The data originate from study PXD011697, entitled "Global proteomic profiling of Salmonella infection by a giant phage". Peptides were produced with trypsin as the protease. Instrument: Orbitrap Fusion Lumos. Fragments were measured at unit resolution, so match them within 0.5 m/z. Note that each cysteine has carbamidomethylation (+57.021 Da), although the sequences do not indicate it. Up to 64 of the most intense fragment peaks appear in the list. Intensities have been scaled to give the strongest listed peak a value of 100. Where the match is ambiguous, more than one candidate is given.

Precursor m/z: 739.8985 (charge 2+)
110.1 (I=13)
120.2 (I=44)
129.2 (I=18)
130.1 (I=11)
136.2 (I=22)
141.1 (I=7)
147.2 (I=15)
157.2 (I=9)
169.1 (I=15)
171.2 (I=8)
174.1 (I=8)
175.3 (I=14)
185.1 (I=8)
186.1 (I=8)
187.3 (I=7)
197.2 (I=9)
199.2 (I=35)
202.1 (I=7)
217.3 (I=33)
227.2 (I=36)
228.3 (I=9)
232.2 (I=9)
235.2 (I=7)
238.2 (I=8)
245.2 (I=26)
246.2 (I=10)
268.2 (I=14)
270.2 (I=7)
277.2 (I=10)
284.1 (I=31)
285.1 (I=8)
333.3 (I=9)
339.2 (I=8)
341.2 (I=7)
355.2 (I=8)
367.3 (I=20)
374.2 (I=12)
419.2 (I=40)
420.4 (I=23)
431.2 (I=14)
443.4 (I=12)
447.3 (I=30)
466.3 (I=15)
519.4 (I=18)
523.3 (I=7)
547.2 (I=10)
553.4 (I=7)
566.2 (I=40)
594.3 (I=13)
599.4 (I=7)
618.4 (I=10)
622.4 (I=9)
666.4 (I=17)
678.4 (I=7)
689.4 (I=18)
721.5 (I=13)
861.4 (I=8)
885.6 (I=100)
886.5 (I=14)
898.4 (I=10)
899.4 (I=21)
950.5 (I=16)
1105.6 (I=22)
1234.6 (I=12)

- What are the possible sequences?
  FPEGYPVAVVSSVK
How sure: 99%
Other possibilities: n/a

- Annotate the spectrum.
  129.2: y1-H2O
136.2: imm(Y)
147.2: y1
217.3: a2
227.2: b2-H2O
245.2: b2
246.2: y2
333.3: y3
374.2: b3
431.2: b4
443.4: y9++
519.4: y5
553.4: y11++
566.2: a5
594.3: b5
618.4: y6
666.4: y13++
689.4: y7
861.4: b8
885.6: y9
886.5: y9 13C
1105.6: y11
1234.6: y12

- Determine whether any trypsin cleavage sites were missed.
  None were missed.

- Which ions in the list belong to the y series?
  y1, y2, y3, y5, y6, y7, y9, y11, y12 and y13.

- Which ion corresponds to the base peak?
  The annotation at m/z 885.6 is y9, which stands for the last 9 residues (PVAVVSSVK), charge 1+.